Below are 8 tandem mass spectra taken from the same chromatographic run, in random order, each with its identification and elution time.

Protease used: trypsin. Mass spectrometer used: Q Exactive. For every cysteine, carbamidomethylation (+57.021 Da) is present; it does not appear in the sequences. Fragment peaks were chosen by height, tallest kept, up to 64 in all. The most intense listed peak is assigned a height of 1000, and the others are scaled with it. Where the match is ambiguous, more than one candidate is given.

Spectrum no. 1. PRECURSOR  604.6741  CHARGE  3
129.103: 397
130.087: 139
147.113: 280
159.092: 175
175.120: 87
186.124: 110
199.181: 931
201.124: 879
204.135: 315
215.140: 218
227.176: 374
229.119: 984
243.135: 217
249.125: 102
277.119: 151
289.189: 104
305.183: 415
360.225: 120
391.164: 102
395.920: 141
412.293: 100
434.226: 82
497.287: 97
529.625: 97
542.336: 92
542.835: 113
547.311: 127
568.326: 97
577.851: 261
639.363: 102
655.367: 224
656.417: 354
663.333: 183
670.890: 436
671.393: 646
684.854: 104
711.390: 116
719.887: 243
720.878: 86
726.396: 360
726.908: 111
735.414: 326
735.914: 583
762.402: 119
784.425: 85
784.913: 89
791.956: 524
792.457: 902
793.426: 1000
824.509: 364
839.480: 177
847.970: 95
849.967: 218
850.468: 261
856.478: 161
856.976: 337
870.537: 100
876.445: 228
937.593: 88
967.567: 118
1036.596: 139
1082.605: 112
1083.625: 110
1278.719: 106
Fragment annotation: 147.113 is y1; 289.189 is y3; 360.225 is y4; 497.287 is y5; 568.326 is y6; 639.363 is y7; 726.396 is y8; 839.480 is y9; 967.567 is y10; 1082.605 is y11; 655.367 is y13²⁺; 719.887 is y14²⁺; 793.426 is y15²⁺; 849.967 is y16²⁺; 227.176 is b2; 726.908 is b13²⁺; 129.103 is y1-H2O; 130.087 is y1-NH3; 201.124 is y2-NH3; 711.390 is y14-NH3²⁺; 784.425 is y15-H2O²⁺; 784.913 is y15-NH3²⁺; 199.181 is a2; 391.164 is internal-FEN; 850.468 is y16²⁺ 13C
Candidate: LLFENLDKLSAAHAAAK (prob. 0.99)
RT: 112.2 min

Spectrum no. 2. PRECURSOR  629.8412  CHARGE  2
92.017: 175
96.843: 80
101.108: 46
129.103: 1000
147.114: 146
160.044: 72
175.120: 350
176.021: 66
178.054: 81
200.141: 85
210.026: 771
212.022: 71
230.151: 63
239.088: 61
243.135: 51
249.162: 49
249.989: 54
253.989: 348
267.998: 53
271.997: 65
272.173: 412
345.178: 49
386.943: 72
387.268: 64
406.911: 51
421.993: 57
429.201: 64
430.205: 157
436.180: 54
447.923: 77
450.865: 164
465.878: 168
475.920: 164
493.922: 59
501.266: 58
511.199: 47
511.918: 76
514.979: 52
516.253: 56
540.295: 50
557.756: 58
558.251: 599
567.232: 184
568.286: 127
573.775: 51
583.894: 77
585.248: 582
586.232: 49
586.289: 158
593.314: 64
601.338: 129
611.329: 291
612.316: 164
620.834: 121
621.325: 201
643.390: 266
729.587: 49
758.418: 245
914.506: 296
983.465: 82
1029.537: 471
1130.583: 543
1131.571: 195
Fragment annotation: 175.120 is y1; 643.390 is y5; 758.418 is y6; 914.506 is y8; 1029.537 is y9; 1130.583 is y10; 230.151 is b2; 345.178 is b3; 501.266 is b5; 101.108 is a1; 620.834 is precursor-H2O²⁺; 621.325 is precursor-NH3²⁺
Candidate: KTDGVDQQLVR (prob. 0.99)
RT: 48.2 min

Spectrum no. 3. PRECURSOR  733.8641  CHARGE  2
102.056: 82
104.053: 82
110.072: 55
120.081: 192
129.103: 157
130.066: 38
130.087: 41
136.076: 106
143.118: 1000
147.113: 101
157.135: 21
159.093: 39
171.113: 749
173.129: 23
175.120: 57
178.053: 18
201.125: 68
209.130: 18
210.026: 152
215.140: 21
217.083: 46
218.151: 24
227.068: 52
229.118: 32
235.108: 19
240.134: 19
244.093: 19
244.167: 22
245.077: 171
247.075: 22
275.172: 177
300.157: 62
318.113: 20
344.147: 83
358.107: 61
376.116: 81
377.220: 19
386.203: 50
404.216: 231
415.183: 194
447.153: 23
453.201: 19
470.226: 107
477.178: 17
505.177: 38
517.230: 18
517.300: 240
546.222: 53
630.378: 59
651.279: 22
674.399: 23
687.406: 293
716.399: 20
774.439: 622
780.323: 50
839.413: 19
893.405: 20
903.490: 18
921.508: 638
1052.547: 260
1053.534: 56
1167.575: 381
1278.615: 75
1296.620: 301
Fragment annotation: 147.113 is y1; 218.151 is y2; 275.172 is y3; 404.216 is y4; 517.300 is y5; 687.406 is y7; 774.439 is y8; 921.508 is y9; 1052.547 is y10; 1167.575 is y11; 1296.620 is y12; 171.113 is b2; 300.157 is b3; 415.183 is b4; 546.222 is b5; 780.323 is b7; 129.103 is y1-H2O; 130.087 is y1-NH3; 201.125 is y2-NH3; 386.203 is y4-H2O; 903.490 is y9-H2O; 1278.615 is y12-H2O; 143.118 is a2; 217.083 is internal-ED-CO; 227.068 is internal-ED-H2O; 229.118 is internal-VE; 235.108 is internal-FS; 245.077 is internal-ED; 247.075 is internal-DM; 344.147 is internal-VED; 358.107 is internal-EDM-H2O; 376.116 is internal-EDM; 102.056 is imm(E); 104.053 is imm(M); 120.081 is imm(F)
Candidate: AVEDMFSGIIEGAK (prob. 0.99)
RT: 117.1 min

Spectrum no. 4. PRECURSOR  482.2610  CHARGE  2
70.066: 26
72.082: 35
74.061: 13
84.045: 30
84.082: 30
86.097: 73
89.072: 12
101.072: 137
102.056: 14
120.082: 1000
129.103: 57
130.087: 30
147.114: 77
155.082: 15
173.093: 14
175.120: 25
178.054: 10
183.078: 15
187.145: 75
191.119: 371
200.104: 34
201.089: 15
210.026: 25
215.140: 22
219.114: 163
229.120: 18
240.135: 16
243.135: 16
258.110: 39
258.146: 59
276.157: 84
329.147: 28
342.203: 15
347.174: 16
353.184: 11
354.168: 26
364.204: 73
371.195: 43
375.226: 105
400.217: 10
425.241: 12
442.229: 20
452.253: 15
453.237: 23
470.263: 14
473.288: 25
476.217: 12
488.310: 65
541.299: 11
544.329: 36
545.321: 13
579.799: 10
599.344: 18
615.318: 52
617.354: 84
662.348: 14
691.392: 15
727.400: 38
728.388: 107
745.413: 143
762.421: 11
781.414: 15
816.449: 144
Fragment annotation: 147.114 is y1; 276.157 is y2; 375.226 is y3; 488.310 is y4; 617.354 is y5; 745.413 is y6; 816.449 is y7; 219.114 is b2; 347.174 is b3; 476.217 is b4; 129.103 is y1-H2O; 130.087 is y1-NH3; 258.146 is y2-H2O; 599.344 is y5-H2O; 727.400 is y6-H2O; 728.388 is y6-NH3; 364.204 is y6-H2O²⁺; 400.217 is y7-NH3²⁺; 191.119 is a2; 200.104 is internal-AQ; 215.140 is internal-EI-CO; 229.120 is internal-VE; 243.135 is internal-EI; 258.110 is internal-QE; 329.147 is internal-AQE; 342.203 is internal-EIV; 353.184 is internal-QEI-H2O; 371.195 is internal-QEI; 442.229 is internal-AQEI; 470.263 is internal-QEIV; 72.082 is imm(V); 84.045 is imm(E-H2O); 84.082 is imm(K-NH3); 86.097 is imm(L/I); 101.072 is imm(Q); 102.056 is imm(E); 120.082 is imm(F)
Candidate: FAQEIVEK (prob. 0.99)
RT: 48.4 min

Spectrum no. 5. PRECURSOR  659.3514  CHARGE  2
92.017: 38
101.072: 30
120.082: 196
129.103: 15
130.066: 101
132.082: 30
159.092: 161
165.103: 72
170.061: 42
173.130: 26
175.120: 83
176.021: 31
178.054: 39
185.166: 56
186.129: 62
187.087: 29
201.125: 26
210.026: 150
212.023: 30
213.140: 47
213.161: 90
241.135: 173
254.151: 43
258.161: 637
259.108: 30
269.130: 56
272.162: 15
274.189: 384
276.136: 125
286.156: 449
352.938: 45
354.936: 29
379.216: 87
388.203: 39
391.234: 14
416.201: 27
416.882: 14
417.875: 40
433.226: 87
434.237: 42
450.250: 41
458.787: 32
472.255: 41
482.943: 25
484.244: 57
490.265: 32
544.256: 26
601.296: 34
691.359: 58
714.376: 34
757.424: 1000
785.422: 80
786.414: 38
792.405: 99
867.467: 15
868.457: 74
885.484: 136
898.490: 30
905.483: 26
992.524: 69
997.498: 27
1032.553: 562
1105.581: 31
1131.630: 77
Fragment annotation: 175.120 is y1; 274.189 is y2; 490.265 is y4; 757.424 is y7; 379.216 is y7²⁺; 885.484 is y8; 1032.553 is y9; 1131.630 is y10; 286.156 is b2; 433.226 is b3; 472.255 is y4-H2O; 867.467 is y8-H2O; 868.457 is y8-NH3; 434.237 is y8-H2O²⁺; 544.256 is b4-NH3; 258.161 is a2; 254.151 is internal-GIT-H2O; 272.162 is internal-GIT; 276.136 is internal-FQ; 484.244 is internal-PGITD; 101.072 is imm(Q); 120.082 is imm(F); 159.092 is imm(W)
Candidate: WVFQPGITDVR (prob. 0.99)
RT: 97.8 min

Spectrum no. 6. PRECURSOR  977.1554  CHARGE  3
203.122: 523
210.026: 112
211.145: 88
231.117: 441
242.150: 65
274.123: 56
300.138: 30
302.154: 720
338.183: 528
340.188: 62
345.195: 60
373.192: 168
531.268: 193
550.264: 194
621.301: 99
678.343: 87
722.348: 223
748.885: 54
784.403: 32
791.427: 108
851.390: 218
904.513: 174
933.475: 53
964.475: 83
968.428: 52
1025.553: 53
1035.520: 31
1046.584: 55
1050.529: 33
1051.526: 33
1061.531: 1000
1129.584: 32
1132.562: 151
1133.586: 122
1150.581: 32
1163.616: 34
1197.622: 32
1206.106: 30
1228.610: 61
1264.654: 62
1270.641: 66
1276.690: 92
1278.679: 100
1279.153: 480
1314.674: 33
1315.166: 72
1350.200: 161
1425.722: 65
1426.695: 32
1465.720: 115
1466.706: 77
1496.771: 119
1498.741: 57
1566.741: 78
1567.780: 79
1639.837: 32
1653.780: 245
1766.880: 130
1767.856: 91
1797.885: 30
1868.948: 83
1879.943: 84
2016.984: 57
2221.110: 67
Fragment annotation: 338.183 is y2; 550.264 is y4; 621.301 is y5; 722.348 is y6; 851.390 is y7; 964.475 is y8; 1061.531 is y9; 531.268 is y9²⁺; 1132.562 is y10; 1465.720 is y13; 1566.741 is y14; 1653.780 is y15; 1766.880 is y16; 1879.943 is y17; 2016.984 is y18; 1129.584 is y21²⁺; 1279.153 is y24²⁺; 1314.674 is y25²⁺; 1350.200 is y26²⁺; 933.475 is y27³⁺; 231.117 is b2; 302.154 is b3; 373.192 is b4; 1050.529 is b11; 1163.616 is b12; 1276.690 is b13; 1797.885 is b18; 1868.948 is b19; 1270.641 is y24-NH3²⁺; 203.122 is a2; 345.195 is a4; 211.145 is internal-PL; 242.150 is internal-VAA; 274.123 is internal-MAA; 300.138 is internal-APM; 340.188 is internal-PLE; 1051.526 is b11 13C; 1315.166 is y25²⁺ 13C
Candidate: MVAAPMAAGLHLISTGEFAPLETAPDYR (prob. 0.99)
RT: 123.7 min

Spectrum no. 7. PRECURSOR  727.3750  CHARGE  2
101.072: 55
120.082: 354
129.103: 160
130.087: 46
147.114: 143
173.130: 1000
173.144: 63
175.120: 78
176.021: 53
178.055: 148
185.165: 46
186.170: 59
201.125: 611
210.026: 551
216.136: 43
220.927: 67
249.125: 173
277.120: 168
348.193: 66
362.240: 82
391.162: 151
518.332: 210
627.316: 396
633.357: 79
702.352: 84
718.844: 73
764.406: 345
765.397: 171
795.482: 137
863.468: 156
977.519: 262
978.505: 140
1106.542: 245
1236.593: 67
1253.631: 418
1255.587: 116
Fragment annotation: 147.114 is y1; 362.240 is y3; 518.332 is y5; 633.357 is y6; 764.406 is y7; 863.468 is y8; 977.519 is y9; 1106.542 is y10; 1253.631 is y11; 627.316 is y11²⁺; 201.125 is b2; 348.193 is b3; 129.103 is y1-H2O; 130.087 is y1-NH3; 1236.593 is y11-NH3; 173.130 is a2; 718.844 is precursor-NH3²⁺; 216.136 is internal-SK; 249.125 is internal-FE-CO; 277.120 is internal-FE; 391.162 is internal-FEN; 120.082 is imm(F)
Candidate: TVFENVMDGVSKK (prob. 0.99)
RT: 86.0 min

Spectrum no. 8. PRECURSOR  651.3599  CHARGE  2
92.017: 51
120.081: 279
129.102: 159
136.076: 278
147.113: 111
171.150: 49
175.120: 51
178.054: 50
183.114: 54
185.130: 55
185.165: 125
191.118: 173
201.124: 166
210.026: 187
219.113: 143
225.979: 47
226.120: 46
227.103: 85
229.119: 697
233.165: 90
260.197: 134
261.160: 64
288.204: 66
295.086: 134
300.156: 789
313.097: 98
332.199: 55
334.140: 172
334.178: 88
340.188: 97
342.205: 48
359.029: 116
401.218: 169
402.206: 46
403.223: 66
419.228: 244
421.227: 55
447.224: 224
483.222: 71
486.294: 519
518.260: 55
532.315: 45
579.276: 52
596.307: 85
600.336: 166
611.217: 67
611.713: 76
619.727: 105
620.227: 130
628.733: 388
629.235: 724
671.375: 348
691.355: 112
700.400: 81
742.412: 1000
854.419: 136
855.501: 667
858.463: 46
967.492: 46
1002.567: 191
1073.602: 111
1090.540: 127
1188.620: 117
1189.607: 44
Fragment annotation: 147.113 is y1; 260.197 is y2; 486.294 is y4; 600.336 is y5; 671.375 is y6; 742.412 is y7; 855.501 is y8; 1002.567 is y9; 1073.602 is y10; 1188.620 is y11; 229.119 is b2; 300.156 is b3; 447.224 is b4; 129.102 is y1-H2O; 201.124 is a2; 419.228 is a4; 185.130 is internal-IA; 191.118 is internal-AF-CO; 219.113 is internal-AF; 227.103 is internal-PE; 233.165 is internal-FI-CO; 261.160 is internal-FI; 332.199 is internal-AFI; 334.140 is internal-DAF; 340.188 is internal-PEL; 120.081 is imm(F)
Candidate: LDAFIAANPELK (prob. 0.99)
RT: 90.0 min